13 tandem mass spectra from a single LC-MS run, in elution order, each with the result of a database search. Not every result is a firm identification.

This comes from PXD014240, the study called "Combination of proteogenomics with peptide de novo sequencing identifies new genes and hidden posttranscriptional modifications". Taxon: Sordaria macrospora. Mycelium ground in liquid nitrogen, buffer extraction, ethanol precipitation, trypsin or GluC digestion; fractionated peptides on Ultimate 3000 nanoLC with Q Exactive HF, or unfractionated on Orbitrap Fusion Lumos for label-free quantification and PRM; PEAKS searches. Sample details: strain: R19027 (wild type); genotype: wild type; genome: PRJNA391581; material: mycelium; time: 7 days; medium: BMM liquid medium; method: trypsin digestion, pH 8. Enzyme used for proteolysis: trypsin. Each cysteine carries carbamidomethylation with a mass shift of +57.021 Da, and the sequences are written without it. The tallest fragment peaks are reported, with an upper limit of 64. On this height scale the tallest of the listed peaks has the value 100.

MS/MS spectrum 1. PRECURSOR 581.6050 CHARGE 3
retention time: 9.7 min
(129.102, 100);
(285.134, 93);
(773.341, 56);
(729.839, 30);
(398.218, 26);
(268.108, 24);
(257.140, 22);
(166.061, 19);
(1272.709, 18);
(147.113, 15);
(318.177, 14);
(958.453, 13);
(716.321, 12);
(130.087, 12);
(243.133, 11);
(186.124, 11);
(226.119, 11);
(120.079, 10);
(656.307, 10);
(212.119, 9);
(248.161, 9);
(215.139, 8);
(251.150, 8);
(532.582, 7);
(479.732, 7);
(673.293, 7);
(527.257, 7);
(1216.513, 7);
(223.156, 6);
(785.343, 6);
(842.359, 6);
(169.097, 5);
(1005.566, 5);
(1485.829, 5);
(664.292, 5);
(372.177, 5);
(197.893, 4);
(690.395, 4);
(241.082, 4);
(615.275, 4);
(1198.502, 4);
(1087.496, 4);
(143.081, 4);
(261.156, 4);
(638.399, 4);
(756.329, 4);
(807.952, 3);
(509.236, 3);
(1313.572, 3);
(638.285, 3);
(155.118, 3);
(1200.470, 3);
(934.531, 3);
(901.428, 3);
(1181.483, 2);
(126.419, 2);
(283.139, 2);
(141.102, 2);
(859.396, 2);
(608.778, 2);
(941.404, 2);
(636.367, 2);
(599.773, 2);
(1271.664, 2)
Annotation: 147.113: y1+ | 261.156: y2+ | 318.177: y3+ | 615.275: y6+ | 716.321: y7+ | 773.341: y8+ | 901.428: y9+ | 958.453: y10+ | 479.732: y10++ | 1087.496: y11+ | 608.778: y12++ | 673.293: y13++ | 729.839: y14++ | 532.582: y15+++ | 285.134: b2+ | 398.218: b3+ | 527.257: b4+ | 656.307: b5+ | 785.343: b6+ | 842.359: b7+ | 129.102: y1-H2O+ | 130.087: y1-NH3+ | 756.329: y8-NH3+ | 599.773: y12-H2O++ | 664.292: y13-H2O++ | 638.285: b5-H2O+ | 257.140: a2+ | 186.124: internal-GK | 215.139: internal-IE-CO | 223.156: internal-HI-CO | 243.133: internal-IE | 251.150: internal-HI | 372.177: internal-IEE | 509.236: internal-HIEE | 120.079: imm. F
Proposed peptide: FHIEEEGKGTD(-18.01)AEGNK [medium] or FHIEEEGKGTDAE(-18.01)GNK [very low]

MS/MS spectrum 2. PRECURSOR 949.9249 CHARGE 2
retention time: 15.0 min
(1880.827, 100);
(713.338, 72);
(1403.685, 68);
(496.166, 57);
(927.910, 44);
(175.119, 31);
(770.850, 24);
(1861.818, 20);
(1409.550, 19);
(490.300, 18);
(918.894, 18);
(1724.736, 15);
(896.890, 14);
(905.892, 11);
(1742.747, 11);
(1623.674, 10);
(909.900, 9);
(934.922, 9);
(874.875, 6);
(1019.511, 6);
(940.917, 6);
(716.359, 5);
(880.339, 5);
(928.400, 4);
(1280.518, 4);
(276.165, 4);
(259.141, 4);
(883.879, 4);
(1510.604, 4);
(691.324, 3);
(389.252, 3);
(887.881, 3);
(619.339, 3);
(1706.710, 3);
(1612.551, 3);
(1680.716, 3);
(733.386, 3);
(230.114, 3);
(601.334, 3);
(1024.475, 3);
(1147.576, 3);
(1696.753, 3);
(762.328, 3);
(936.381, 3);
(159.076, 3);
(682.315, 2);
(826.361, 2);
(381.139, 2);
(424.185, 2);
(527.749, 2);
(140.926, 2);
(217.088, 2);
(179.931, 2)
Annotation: 175.119: y1+ | 276.165: y2+ | 389.252: y3+ | 490.300: y4+ | 619.339: y5+ | 733.386: y6+ | 1019.511: y9+ | 1147.576: y10+ | 1403.685: y13+ | 159.076: b2+ | 230.114: b3+ | 381.139: b4+ | 496.166: b5+ | 880.339: b9+ | 1280.518: b13+ | 1409.550: b14+ | 1510.604: b15+ | 1623.674: b16+ | 1724.736: b17+ | 259.141: y2-NH3+ | 601.334: y5-H2O+ | 716.359: y6-NH3+ | 826.361: y15-H2O++ | 1706.710: b17-H2O+ | 940.917: parent-H2O++
Proposed peptide: SAAEDGAQQGTQNETLTR with a sodium ion in place of a proton (+21.982 Da); the site is not settled [fairly high]

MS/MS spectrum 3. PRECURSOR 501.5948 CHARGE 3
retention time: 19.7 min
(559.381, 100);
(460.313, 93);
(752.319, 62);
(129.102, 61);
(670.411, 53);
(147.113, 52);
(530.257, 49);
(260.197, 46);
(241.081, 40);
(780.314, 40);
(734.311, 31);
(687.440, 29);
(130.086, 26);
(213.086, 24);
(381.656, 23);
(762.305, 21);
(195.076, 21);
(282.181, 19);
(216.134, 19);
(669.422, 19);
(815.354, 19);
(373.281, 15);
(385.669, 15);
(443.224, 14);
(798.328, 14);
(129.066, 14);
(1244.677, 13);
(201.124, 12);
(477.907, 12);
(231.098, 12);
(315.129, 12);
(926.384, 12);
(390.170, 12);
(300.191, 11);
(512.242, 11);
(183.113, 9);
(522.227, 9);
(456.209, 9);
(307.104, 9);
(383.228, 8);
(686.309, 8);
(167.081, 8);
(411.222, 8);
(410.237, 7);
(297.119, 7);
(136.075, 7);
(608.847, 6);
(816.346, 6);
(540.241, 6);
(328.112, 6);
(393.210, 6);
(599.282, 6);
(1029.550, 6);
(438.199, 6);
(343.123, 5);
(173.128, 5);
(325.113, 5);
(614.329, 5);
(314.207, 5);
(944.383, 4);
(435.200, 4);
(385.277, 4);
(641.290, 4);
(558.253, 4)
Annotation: 147.113: y1+ | 260.197: y2+ | 373.281: y3+ | 460.313: y4+ | 559.381: y5+ | 687.440: y6+ | 1029.550: y10+ | 1244.677: y12+ | 129.102: y1-H2O+ | 130.086: y1-NH3+ | 669.422: y6-H2O+ | 670.411: y6-NH3+ | 614.329: y12-NH3++ | 241.081: b2-H2O+ | 328.112: b3-H2O+ | 456.209: b4-H2O+ | 798.328: b8-H2O+ | 926.384: b9-H2O+ | 231.098: a2+ | 173.128: internal-SL-CO | 183.113: internal-SL-H2O | 201.124: internal-SL | 216.134: internal-SK | 282.181: internal-VSL-H2O | 300.191: internal-VSL | 314.207: internal-SLI | 343.123: internal-GN(-17.03)ST
Proposed peptide: EESKGN(-17.03)STQVSLIK [medium]

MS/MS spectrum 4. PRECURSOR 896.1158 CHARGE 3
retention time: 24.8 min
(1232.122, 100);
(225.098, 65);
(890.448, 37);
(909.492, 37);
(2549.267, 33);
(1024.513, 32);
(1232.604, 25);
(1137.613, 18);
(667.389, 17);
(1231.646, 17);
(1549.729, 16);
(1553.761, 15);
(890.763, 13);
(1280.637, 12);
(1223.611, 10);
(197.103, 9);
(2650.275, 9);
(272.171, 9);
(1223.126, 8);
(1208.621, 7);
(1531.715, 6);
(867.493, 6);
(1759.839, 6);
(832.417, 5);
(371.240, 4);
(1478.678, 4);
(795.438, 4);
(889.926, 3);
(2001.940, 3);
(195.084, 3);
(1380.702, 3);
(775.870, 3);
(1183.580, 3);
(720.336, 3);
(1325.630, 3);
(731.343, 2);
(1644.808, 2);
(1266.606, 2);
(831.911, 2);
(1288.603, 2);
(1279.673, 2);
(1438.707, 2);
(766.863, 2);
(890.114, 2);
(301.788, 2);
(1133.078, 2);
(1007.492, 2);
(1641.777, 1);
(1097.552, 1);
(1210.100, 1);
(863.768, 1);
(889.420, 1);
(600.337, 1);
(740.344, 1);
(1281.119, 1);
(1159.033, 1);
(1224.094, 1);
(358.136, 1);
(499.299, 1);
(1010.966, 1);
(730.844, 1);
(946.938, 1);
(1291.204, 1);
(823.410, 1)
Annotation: 272.171: y2+ | 371.240: y3+ | 499.299: y4+ | 667.389: y6+ | 795.438: y7+ | 909.492: y8+ | 1024.513: y9+ | 1137.613: y10+ | 1208.621: y11+ | 1279.673: y12+ | 1380.702: y13+ | 1231.646: y24++ | 2549.267: y25+ | 225.098: b2+ | 1478.678: b15+ | 1549.729: b16+ | 831.911: b17++ | 889.420: b18++ | 1007.492: y9-NH3+ | 832.417: y16-NH3++ | 1223.126: y24-NH3++ | 1266.606: y25-NH3++ | 1288.603: b13-H2O+ | 730.844: b15-H2O++ | 731.343: b15-NH3++ | 1531.715: b16-H2O+ | 766.863: b16-NH3++ | 1644.808: b17-H2O+ | 823.410: b17-NH3++ | 1759.839: b18-H2O+ | 2001.940: b20-H2O+ | 197.103: a2+ | 890.114: parent-H2O+++ | 890.448: parent-NH3+++ | 358.136: internal-N(+0.98)NQ
Proposed peptide: HSPTATRPSANGETAALN(+0.98)NQPAQVPR [high]
Bond coverage: 13 of 25 | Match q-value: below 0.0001

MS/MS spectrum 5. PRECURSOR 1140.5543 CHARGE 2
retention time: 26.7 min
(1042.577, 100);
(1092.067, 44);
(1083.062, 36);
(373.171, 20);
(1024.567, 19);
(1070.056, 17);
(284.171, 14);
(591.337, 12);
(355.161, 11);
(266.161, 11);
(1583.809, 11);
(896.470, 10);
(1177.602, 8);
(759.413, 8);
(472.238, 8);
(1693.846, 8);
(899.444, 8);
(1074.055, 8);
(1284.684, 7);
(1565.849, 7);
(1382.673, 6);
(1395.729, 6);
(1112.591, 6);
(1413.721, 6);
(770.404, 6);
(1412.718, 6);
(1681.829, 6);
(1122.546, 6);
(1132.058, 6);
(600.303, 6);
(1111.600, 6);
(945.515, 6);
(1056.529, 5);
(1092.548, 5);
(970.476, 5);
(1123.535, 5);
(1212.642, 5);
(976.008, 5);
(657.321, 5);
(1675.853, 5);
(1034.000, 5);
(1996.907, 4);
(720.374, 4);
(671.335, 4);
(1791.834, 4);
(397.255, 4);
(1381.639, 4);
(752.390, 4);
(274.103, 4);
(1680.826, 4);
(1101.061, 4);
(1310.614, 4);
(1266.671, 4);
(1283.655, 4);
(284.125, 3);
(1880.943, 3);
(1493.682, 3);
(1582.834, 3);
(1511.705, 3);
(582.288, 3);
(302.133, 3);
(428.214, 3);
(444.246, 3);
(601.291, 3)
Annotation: 284.171: y2+ | 397.255: y3+ | 591.337: y5+ | 720.374: y6+ | 945.515: y8+ | 1042.577: y9+ | 1310.614: y11+ | 1381.639: y12+ | 1680.826: y15+ | 302.133: b3+ | 373.171: b4+ | 472.238: b5+ | 600.303: b6+ | 657.321: b7+ | 770.404: b8+ | 899.444: b9+ | 970.476: b10+ | 1996.907: b19+ | 266.161: y2-H2O+ | 1024.567: y9-H2O+ | 1111.600: y10-H3PO4+ | 1212.642: y11-H3PO4+ | 1412.718: y13-H3PO4+ | 1493.682: y13-NH3+ | 1582.834: y15-H3PO4+ | 1791.834: y16-NH3+ | 284.125: b3-H2O+ | 355.161: b4-H2O+ | 582.288: b6-H2O+ | 752.390: b8-H2O+ | 444.246: a5+ | 1132.058: parent-NH3++ | 274.103: internal-DSA | 428.214: internal-QGLE | 1413.721: y13-H3PO4+ isotope | 1681.829: y15+ isotope
Proposed peptide: VDSAVQGLEATS(+79.97)PPKEGHIHK [high]
Bond coverage: 14 of 20 | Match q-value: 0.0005

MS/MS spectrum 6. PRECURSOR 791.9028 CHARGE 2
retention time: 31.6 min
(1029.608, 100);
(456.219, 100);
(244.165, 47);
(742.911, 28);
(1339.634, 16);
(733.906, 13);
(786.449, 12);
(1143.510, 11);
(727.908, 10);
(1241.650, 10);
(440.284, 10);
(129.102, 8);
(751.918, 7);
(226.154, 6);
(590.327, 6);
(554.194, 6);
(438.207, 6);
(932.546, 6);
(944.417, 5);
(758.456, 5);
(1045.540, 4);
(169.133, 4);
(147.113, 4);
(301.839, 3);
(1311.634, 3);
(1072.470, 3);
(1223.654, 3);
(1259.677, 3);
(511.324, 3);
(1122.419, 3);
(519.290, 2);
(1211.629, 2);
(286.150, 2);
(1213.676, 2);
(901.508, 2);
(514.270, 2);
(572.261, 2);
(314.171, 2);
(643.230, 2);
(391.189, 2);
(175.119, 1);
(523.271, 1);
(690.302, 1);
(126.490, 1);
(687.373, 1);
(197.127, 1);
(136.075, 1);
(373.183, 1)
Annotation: 147.113: y1+ | 244.165: y2+ | 440.284: y4+ | 511.324: y5+ | 932.546: y9+ | 1029.608: y10+ | 286.150: b2+ | 373.183: b3+ | 554.194: b4+ | 944.417: b8+ | 1072.470: b9+ | 1143.510: b10+ | 572.261: b10++ | 1339.634: b12+ | 129.102: y1-H2O+ | 226.154: y2-H2O+ | 456.219: b4-H3PO4+ | 1045.540: b10-H3PO4+ | 523.271: b10-H3PO4++ | 1241.650: b12-H3PO4+ | 1311.634: a12+ | 742.911: parent-H3PO4++ | 169.133: internal-PV-CO | 197.127: internal-PV | 519.290: internal-PPPVQ | 590.327: internal-PPPVQA
Proposed peptide: REST(+79.97)PPPVQAPVPK [fairly high]
Bond coverage: 9 of 13 | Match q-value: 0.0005

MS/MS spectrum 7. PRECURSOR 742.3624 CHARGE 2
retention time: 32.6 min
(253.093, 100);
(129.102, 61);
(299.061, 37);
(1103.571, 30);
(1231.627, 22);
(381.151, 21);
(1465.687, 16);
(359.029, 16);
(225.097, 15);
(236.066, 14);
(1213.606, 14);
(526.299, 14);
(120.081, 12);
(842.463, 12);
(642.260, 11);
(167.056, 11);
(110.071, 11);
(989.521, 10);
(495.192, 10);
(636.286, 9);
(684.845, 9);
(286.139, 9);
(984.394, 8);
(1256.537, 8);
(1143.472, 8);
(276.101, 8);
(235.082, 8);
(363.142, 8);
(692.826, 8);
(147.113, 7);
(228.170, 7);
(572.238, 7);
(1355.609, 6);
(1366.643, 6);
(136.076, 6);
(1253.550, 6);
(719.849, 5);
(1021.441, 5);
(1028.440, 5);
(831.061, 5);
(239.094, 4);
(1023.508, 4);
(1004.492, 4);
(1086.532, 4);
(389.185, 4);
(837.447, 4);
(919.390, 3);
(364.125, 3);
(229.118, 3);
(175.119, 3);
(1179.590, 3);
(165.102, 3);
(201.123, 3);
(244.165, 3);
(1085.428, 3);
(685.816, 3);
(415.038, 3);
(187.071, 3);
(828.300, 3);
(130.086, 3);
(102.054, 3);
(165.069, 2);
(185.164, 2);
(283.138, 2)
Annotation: no assignments
Proposed peptide: no reliable match

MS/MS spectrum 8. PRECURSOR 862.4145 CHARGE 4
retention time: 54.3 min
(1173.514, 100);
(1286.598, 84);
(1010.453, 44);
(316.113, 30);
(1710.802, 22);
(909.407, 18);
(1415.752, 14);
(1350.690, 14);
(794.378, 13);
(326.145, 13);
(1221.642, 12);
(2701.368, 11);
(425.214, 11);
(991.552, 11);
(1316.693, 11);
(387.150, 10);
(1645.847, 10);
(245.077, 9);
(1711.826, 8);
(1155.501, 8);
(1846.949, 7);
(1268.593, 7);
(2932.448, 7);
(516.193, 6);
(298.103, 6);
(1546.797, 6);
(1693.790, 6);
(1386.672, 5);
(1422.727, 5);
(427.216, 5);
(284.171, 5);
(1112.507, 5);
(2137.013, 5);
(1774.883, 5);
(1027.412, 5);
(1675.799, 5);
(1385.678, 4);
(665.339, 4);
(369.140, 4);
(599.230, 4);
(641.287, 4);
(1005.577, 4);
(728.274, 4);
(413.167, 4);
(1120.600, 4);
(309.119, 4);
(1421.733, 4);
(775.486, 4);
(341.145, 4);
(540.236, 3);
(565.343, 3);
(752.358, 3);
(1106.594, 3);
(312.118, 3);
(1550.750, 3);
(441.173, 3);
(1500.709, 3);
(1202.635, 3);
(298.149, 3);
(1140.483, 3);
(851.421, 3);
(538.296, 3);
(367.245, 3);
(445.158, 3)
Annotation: 284.171: y2+ | 665.339: y6+ | 794.378: y7+ | 909.407: y8+ | 1010.453: y9+ | 1173.514: y10+ | 1286.598: y11+ | 1385.678: y12+ | 1710.802: y15+ | 2137.013: y19+ | 2701.368: y24+ | 316.113: b3+ | 387.150: b4+ | 516.193: b5+ | 1155.501: y10-H2O+ | 1268.593: y11-H2O+ | 1693.790: y15-NH3+ | 298.103: b3-H2O+ | 369.140: b4-H2O+ | 599.230: b6-H2O+ | 728.274: b7-H2O+ | 245.077: internal-DE | 326.145: internal-PNN | 367.245: internal-PLR | 425.214: internal-PNNV | 427.216: internal-PITD | 441.173: internal-DPNN | 445.158: internal-DEAE | 538.296: internal-PNNVI | 565.343: internal-PLRPT | 1386.672: y12+ isotope
Proposed peptide: ADEAETEPLRPTPITDPNNVIYTDEN(-17.03)GVQHK [low] or ADEAETEPLRPTPITDPNNVIYTDENGVQ(-17.03)HK [very low]

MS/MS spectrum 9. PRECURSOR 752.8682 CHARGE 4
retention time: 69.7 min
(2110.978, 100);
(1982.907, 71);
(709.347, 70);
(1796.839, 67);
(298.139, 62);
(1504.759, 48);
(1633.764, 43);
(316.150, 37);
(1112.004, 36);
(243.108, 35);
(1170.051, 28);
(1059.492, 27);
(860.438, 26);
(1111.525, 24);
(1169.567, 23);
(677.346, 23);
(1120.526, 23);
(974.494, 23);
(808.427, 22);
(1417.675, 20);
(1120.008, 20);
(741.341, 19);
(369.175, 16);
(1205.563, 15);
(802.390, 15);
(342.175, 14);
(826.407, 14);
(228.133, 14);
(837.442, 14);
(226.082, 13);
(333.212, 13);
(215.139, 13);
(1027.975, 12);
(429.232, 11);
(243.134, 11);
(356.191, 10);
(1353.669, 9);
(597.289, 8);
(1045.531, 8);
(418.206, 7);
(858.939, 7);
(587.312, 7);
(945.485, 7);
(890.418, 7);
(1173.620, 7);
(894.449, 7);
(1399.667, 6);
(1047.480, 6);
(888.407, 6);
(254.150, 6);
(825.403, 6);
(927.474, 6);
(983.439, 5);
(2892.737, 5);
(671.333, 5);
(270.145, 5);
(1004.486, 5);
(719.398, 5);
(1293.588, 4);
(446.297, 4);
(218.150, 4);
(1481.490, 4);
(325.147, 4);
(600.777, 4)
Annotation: 333.212: y3+ | 446.297: y4+ | 837.442: y7+ | 974.494: y8+ | 1045.531: y9+ | 1173.620: y10+ | 587.312: y10++ | 1417.675: y12+ | 709.347: y12++ | 1504.759: y13+ | 1633.764: y14+ | 1796.839: y15+ | 1982.907: y16+ | 2110.978: y18+ | 1120.008: y19++ | 1169.567: y20++ | 316.150: b3+ | 429.232: b4+ | 671.333: b6+ | 215.139: y4-NH3++ | 1399.667: y12-H2O+ | 890.418: y15-NH3++ | 983.439: y16-NH3++ | 1047.480: y18-NH3++ | 1111.525: y19-NH3++ | 298.139: b3-H2O+ | 228.133: internal-IN | 243.108: internal-NQ | 342.175: internal-NQV | 356.191: internal-INQ
Proposed peptide: DSLINQVQGAWYESEDKAHNSW(+3.99)LSVK [medium]

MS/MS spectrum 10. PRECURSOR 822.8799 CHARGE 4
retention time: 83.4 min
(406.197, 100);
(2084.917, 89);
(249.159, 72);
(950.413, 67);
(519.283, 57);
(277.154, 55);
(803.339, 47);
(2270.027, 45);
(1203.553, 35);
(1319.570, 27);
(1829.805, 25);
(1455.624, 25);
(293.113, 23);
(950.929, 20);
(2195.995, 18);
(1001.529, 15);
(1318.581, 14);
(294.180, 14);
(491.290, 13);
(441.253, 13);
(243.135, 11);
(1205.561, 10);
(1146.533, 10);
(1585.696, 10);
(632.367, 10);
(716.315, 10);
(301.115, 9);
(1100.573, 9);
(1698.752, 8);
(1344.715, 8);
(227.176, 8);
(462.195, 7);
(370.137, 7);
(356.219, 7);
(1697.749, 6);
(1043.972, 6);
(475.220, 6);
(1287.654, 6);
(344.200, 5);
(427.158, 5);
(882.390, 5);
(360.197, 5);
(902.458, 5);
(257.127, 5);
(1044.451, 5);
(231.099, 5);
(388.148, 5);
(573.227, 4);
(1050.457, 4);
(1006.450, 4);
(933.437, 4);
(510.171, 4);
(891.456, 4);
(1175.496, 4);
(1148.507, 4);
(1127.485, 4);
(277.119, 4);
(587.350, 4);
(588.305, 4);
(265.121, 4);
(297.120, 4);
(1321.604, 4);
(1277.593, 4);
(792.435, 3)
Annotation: 294.180: y2+ | 441.253: y3+ | 716.315: y5+ | 803.339: y6+ | 950.413: y7+ | 1146.533: y9+ | 1203.553: y10+ | 1318.581: y11+ | 1455.624: y12+ | 1697.749: y14+ | 2084.917: y18+ | 2270.027: y20+ | 277.154: b2+ | 406.197: b3+ | 519.283: b4+ | 632.367: b5+ | 891.456: b8+ | 2195.995: y19-NH3+ | 249.159: a2+ | 491.290: a4+ | 227.176: internal-IL | 243.135: internal-EI | 257.127: internal-GQA | 265.121: internal-YE-CO | 293.113: internal-YE | 301.115: internal-N(+0.98)GQ | 344.200: internal-PVF | 356.219: internal-EIL | 388.148: internal-SN(+0.98)GQ | 1698.752: y14+ isotope
Proposed peptide: IYEILSN(+0.98)GQGQGQAMIEHDGPVFSCDFFK [fairly high]
Bond coverage: 17 of 28

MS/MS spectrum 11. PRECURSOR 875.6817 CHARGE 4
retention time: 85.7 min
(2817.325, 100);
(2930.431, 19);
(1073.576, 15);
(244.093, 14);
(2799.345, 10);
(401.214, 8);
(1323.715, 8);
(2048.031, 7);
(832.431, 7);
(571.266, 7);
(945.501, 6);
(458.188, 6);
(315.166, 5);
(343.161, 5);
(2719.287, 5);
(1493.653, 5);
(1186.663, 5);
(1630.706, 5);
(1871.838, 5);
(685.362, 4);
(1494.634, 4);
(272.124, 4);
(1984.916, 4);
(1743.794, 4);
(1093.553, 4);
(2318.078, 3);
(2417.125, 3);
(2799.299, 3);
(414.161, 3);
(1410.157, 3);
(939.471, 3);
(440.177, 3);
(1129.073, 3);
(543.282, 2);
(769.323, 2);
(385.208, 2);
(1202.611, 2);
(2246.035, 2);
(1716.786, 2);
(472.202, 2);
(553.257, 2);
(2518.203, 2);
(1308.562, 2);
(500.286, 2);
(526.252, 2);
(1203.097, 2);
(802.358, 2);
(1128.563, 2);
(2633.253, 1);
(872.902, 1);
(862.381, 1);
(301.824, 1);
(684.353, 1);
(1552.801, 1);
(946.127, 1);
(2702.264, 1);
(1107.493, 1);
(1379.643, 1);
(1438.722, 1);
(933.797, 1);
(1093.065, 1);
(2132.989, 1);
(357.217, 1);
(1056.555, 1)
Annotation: 401.214: y3+ | 500.286: y4+ | 685.362: y6+ | 832.431: y7+ | 945.501: y8+ | 1073.576: y9+ | 1186.663: y10+ | 1323.715: y11+ | 1438.722: y12+ | 2048.031: y17+ | 1093.065: y18++ | 1128.563: y19++ | 2518.203: y21+ | 2719.287: y23+ | 939.471: y24+++ | 244.093: b3+ | 343.161: b4+ | 458.188: b5+ | 571.266: b6+ | 684.353: b7+ | 1056.555: y9-NH3+ | 2702.264: y23-NH3+ | 2799.345: y24-NH3+ | 440.177: b5-H2O+ | 553.257: b6-H2O+ | 315.166: a4+ | 272.124: internal-GVD | 385.208: internal-GVDI | 414.161: internal-PSND | 1129.073: y19++ isotope
Proposed peptide: DAGVDIIPSNDFAHYD(-18.01)HVLDHIQLFNAVPER [low] or DAGVDIIPSNDFAHYDHVLD(-18.01)HIQLFNAVPER [very low]

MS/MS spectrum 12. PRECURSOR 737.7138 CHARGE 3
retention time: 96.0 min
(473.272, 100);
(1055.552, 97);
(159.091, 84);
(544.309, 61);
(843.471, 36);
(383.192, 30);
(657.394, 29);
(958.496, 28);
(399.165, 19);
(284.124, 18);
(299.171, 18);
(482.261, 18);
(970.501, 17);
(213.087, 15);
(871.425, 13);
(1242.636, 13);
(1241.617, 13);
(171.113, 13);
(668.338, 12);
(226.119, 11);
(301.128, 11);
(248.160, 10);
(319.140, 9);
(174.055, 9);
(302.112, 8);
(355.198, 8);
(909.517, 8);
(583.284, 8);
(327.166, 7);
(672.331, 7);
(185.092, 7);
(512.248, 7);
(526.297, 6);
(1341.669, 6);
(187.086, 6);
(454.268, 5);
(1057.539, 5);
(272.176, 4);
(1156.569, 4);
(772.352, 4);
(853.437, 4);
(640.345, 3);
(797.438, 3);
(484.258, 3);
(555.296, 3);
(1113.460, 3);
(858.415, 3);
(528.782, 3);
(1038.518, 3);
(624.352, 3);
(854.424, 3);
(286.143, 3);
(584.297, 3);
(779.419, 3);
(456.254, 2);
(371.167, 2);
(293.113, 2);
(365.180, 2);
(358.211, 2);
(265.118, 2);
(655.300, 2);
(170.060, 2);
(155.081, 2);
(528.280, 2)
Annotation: 248.160: y2+ | 473.272: y4+ | 544.309: y5+ | 657.394: y6+ | 843.471: y7+ | 958.496: y8+ | 1055.552: y9+ | 528.280: y9++ | 1241.617: y10+ | 171.113: b2+ | 299.171: b3+ | 772.352: b7+ | 871.425: b8+ | 970.501: b9+ | 1156.569: b10+ | 358.211: y3-H2O+ | 526.297: y5-H2O+ | 1038.518: y9-NH3+ | 155.081: internal-PG | 185.092: internal-PD-CO | 213.087: internal-PD | 226.119: internal-PQ | 284.124: internal-PGE | 302.112: internal-DW | 319.140: internal-QW(+3.99) | 327.166: internal-PQT | 383.192: internal-PGEV | 399.165: internal-WPD | 482.261: internal-PGEVV | 512.248: internal-PDWI | 583.284: internal-PDWIA | 668.338: internal-PGEVVW | 159.091: imm. W
Proposed peptide: GLQW(+3.99)PGEVVWPDWIAPQTK [fairly high]
Bond coverage: 12 of 18 | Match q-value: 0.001

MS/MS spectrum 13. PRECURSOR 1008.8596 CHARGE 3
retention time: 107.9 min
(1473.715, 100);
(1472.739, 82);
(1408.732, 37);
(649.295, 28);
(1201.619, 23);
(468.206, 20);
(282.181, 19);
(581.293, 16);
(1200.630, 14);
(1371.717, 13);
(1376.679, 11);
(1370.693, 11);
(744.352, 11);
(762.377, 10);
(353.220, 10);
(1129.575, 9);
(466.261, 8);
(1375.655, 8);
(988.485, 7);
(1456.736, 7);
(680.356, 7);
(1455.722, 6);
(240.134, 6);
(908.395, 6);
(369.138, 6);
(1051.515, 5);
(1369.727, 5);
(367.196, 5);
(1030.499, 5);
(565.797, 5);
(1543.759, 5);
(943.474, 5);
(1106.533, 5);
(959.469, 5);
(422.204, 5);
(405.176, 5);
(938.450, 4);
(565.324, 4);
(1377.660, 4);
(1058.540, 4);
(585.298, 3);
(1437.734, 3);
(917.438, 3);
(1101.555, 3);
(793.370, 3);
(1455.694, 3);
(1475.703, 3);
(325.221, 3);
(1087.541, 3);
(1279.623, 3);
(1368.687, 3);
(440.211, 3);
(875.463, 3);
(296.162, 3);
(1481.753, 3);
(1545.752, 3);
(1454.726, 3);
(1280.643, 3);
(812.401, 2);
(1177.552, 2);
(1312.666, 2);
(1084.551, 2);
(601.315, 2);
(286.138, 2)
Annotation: 422.204: y3+ | 793.370: y6+ | 908.395: y7+ | 1106.533: y9+ | 1177.552: y10+ | 1375.655: y12+ | 1472.739: y13+ | 1543.759: y14+ | 812.401: b8+ | 959.469: b9+ | 1058.540: b10+ | 1129.575: b11+ | 1200.630: b12+ | 1368.687: b14+ | 405.176: y3-NH3+ | 1454.726: y13-H2O+ | 1455.694: y13-NH3+ | 1312.666: y25-NH3++ | 367.196: b4-NH3+ | 1280.643: b13-NH3+ | 240.134: internal-AAP | 282.181: internal-PAL | 466.261: internal-PPTAV
Proposed peptide: LVGNN(+0.98)ALEFVAAPALAPPTAVVDEELM(+15.99)QK [low] or LVGN(+0.98)NALEFVAAPALAPPTAVVDEELM(+15.99)QK [low]